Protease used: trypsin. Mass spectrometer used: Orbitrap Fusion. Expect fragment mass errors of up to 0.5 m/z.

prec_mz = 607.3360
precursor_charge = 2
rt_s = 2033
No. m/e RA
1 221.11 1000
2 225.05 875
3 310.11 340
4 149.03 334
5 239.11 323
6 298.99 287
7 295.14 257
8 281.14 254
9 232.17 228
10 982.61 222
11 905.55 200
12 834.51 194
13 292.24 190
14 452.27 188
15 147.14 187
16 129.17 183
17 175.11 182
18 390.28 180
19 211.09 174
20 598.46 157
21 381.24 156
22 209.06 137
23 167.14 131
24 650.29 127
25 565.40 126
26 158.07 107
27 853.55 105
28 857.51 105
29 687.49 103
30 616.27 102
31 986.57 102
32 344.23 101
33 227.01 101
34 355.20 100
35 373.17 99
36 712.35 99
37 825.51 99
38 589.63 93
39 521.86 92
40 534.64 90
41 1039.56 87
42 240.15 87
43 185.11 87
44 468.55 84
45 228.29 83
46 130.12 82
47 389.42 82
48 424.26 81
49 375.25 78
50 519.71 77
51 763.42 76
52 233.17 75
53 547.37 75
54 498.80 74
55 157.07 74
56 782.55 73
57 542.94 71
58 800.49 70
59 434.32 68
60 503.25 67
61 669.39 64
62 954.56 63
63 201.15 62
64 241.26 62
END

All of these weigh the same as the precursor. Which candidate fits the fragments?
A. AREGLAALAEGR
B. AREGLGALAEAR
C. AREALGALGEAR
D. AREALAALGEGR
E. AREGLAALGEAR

A
Count the b and y ions that match: 15 for A, 10 for B, 10 for C, 8 for D and 13 for E.

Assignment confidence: 99%
Ion assignments: y1-H2O (157.07), y1-NH3 (158.07), y1 (175.11), b2-NH3 (211.09), b2 (228.29), y2 (232.17), y3-NH3 or y7++ (344.23), y6 (616.27), y7 (687.49), y8 (800.49), b9 (853.55), y9 (857.51), a10 (954.56), b10 (982.61), y10 (986.57), b11 (1039.56)